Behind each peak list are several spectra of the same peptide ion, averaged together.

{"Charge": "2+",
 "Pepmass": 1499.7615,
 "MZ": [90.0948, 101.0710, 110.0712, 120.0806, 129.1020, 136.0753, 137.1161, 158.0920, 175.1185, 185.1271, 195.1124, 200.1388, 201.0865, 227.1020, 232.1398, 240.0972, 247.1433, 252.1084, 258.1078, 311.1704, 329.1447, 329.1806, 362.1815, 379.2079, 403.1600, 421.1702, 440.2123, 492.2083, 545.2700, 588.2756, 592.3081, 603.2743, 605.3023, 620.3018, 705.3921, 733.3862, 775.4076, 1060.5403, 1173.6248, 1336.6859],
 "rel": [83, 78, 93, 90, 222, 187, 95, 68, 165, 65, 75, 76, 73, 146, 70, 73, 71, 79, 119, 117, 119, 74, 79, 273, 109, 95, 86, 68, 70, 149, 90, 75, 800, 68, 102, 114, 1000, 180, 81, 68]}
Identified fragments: 101.0710: Q immonium, 120.0806: F immonium, 136.0753: Y immonium, 158.0920: y1-NH3, 175.1185: y1, 200.1388: b2, 201.0865: int(AE), 227.1020: int(PE), 232.1398: y2, 240.0972: int(EQ-H2O), 258.1078: int(EQ), 311.1704: b3-H2O, 329.1447: int(AEQ), 329.1806: b3, 362.1815: y3-NH3, 379.2079: y3, 403.1600: int(EQY-H2O), 421.1702: int(EQY), 440.2123: b4-NH3, 492.2083: int(AEQY), 588.2756: y5-NH3, 592.3081: a5, 603.2743: b5-NH3, 605.3023: y5, 620.3018: b5, 705.3921: a6, 733.3862: b6, 775.4076: y7, 1060.5403: y10, 1173.6248: y11, 1336.6859: y12
Sequences that fit:
1. KAEQYLLENETTKNYLGIDGIPEFGR, 90%
Formula: C134H208N34O44; Calculated monoisotopic mass: 2997.5084 Da; Intensity explained: 85%; Protein match: Aspartate aminotransferase (aspC, P00509); Order not fixed by the main ion series: K1-A2, Q4-Y5, L7-N14, G17-D19, G20-I21, P22-E23

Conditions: The biological source of the sample is Escherichia coli. The fragmentation method was HCD.